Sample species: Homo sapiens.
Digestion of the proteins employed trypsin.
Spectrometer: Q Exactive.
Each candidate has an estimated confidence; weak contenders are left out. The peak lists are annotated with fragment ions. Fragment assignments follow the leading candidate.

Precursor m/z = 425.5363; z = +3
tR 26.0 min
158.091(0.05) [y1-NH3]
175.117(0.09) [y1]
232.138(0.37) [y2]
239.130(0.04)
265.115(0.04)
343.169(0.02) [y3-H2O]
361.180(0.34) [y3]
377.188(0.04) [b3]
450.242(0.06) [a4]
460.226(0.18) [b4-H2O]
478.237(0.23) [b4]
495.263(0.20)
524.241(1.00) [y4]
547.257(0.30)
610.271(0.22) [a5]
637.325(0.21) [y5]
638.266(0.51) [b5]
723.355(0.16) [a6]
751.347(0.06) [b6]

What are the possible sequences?
- RYGTC(+57.02)IYQ(+0.98)GR: 99%

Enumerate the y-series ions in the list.
y1, y2, y3, y4 and y5.

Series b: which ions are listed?
b3, b4, b5 and b6.